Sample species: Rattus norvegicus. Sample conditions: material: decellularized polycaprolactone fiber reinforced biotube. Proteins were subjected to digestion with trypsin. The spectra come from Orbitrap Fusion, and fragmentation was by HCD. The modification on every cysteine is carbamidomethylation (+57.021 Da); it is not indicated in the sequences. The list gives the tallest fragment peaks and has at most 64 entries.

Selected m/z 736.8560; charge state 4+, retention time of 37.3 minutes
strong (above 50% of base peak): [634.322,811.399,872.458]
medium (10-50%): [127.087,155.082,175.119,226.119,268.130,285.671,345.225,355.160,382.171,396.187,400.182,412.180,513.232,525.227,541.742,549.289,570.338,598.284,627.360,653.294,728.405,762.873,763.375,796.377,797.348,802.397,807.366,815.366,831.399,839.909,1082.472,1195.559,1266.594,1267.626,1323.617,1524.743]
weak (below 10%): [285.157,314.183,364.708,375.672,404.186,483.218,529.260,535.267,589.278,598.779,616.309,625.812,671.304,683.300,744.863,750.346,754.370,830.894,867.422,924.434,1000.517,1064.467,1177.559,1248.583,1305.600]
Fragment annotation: y1+ = 175.119, y3+ = 345.225, y5+ = 570.338, y5++ = 285.671, y6+ = 627.360, y6++ = 314.183, y7+ = 728.405, y7++ = 364.708, y9+ = 872.458, y10+ = 1000.517, y11++ = 549.289, y13+ = 1267.626, y13++ = 634.322, y16+ = 1524.743, y16++ = 762.873, y17++ = 811.399, y18++ = 839.909, b2+ = 155.082, b5+ = 400.182, b6+ = 513.232, b8+ = 671.304, b13+ = 1082.472, b14+ = 1195.559, b15+ = 1266.594, b16+ = 1323.617, y13-NH3++ = 625.812, y17-H2O++ = 802.397, y18-NH3++ = 831.399, b5-H2O+ = 382.171, b8-H2O+ = 653.294, b10-H2O+ = 797.348, b13-H2O+ = 1064.467, b14-H2O+ = 1177.559, b15-H2O+ = 1248.583, b16-H2O+ = 1305.600, a2+ = 127.087, int. PQ = 226.119, int. GPP[Oxidation] = 268.130, int. SGPP[Oxidation] = 355.160, int. P[Oxidation]GPQ = 396.187, int. PP[Oxidation]GSP[Oxidation]G = 525.227, y16++ isotope = 763.375
Putative peptide: GPTGSP[Oxidation]GTSGPP[Oxidation]GLAGPP[Oxidation]GSP[Oxidation]GPQGSTGPQGIR
Reliability: medium